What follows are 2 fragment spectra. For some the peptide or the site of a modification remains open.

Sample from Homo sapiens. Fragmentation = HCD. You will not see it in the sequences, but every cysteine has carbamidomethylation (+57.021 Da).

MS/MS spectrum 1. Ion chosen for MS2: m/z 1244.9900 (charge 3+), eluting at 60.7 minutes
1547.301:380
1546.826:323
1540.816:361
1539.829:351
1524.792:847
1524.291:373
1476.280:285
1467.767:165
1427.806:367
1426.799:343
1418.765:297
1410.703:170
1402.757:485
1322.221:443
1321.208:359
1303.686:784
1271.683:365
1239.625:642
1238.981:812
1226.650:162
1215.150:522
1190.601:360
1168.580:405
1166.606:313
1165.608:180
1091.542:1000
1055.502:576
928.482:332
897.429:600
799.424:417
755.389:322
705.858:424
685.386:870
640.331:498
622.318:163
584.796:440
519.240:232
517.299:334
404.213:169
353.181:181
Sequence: PPSASTVAADSAILEVLQSNIQHVLVYENPALQEK via the M+1 peak (probable, 85%); else anything else (unlikely, 15%)
Modified residues: none
Bond coverage: 16 of 34
Annotation:
353.181: b4
404.213: y3
517.299: y4
622.318: b7-18
640.331: b7
685.386: y6
799.424: y7
897.429: b10
928.482: y8
1055.502: b12
1091.542: y9
1165.608: b23(2+)
1168.580: b13
1190.601: y10
1215.150: b24(2+)
1238.981: prec-17(3+)
1271.683: b25(2+)
1303.686: y11
1321.208: b26(2+)
1402.757: y12
1410.703: b15
1524.291: b29(2+)
1524.792: b29(2+) 13C
1539.829: y13
1546.826: y28(2+)

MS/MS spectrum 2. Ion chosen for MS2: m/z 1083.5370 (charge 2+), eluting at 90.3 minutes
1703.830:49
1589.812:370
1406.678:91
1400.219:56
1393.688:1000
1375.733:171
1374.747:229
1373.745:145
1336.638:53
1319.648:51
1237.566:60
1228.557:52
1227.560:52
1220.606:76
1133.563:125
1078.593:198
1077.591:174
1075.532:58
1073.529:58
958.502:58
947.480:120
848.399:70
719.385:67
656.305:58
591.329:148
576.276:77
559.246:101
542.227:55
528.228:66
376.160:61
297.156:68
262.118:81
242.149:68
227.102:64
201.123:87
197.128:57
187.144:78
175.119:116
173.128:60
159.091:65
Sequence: SLFNNPVPYWEVQPATFR via the M+1 peak (likely, 80%); else anything else (unlikely, 20%)
Annotation:
159.091: imm W
173.128: a2
175.119: y1
197.128: int PV
201.123: b2
262.118: int FN
297.156: int QPA
376.160: int FNN
559.246: b5-17
576.276: b5
591.329: y5
656.305: b6-17
719.385: y6
947.480: y8
1133.563: y9
1393.688: y11
1589.812: y13
1703.830: y14